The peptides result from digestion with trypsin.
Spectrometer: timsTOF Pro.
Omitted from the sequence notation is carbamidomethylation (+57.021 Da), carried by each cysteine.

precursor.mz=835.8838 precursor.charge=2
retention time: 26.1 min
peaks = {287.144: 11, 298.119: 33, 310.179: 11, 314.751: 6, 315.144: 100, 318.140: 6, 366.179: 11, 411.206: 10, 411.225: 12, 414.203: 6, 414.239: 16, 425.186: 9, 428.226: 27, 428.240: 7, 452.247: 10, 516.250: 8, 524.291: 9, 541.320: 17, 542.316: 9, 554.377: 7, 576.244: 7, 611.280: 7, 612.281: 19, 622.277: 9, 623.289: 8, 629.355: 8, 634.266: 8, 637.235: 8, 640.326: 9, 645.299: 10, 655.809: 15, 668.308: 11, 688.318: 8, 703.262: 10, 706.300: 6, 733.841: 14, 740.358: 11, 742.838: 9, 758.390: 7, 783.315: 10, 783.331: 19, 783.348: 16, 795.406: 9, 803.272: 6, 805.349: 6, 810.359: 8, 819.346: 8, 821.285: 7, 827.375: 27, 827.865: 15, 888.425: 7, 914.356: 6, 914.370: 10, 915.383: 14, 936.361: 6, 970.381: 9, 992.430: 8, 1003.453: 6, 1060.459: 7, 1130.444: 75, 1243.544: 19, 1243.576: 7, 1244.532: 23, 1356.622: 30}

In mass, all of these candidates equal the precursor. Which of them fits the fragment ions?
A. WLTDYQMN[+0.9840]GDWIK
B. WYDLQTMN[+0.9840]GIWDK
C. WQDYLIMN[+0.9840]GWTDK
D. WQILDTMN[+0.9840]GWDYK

Candidate D: WQILDTMN[+0.9840]GWDYK. b and y ions matched: 2 for A, 1 for B, 3 for C and 16 for D.

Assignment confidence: secure
Annotation: [(298.12, "b2-NH3"), (310.18, "y2"), (315.14, "b2"), (411.21, "b3-NH3"), (428.23, "b3"), (524.29, "b4-NH3"), (541.32, "b4"), (611.28, "y4"), (622.28, "y10++"), (668.31, "y5"), (733.84, "y12-H2O++"), (740.36, "b6-NH3"), (742.84, "y12++"), (783.33, "y6"), (827.38, "parent-NH3++"), (888.43, "b7"), (914.37, "y7"), (1003.45, "b8"), (1060.46, "b9"), (1130.44, "y9"), (1243.54, "y10"), (1356.62, "y11")]